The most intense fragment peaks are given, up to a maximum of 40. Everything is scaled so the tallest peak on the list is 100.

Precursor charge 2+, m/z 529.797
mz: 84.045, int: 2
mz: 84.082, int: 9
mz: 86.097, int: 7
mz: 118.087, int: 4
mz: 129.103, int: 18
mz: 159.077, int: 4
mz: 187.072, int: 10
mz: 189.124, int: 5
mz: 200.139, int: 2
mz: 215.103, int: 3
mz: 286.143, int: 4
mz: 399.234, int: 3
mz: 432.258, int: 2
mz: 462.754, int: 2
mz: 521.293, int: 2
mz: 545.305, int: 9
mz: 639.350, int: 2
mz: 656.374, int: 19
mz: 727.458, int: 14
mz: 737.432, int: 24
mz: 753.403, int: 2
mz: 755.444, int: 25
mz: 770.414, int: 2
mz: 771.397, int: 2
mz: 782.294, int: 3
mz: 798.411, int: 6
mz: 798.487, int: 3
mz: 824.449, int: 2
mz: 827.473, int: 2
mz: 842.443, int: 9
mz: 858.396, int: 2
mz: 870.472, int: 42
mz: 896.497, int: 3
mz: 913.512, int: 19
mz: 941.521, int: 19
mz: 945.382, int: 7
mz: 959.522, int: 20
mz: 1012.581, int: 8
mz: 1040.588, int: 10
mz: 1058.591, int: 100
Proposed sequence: RELEKVDAV
Assignment confidence: high
Competing matches: none
Elemental formula: C45H79N13O16 | Theoretical neutral mass: 1057.5768 Da | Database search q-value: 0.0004 | Source protein: Peptidylprolyl isomerase domain and WD repeat-containing protein 1 (PPWD1, Q96BP3) | Observed mass: 1057.579 Da
Fragment ions: {"84.045": "E-18 immonium", "84.082": "K-17 immonium", "86.097": "L/I immonium", "118.087": "y1", "189.124": "y2", "286.143": "y3-18", "399.234": "b3", "639.350": "b5-17", "656.374": "b5", "737.432": "b6-18", "755.444": "b6", "870.472": "b7", "1058.591": "p"}

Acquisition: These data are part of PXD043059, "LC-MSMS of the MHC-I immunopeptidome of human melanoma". The material is from Homo sapiens. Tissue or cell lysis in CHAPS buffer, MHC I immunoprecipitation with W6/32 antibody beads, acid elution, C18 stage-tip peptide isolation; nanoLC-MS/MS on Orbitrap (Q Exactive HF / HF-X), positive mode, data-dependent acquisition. Experimental condition: extract: MHC class I immunoprecipitated peptides. Protease treatment was omitted before the peptides were measured.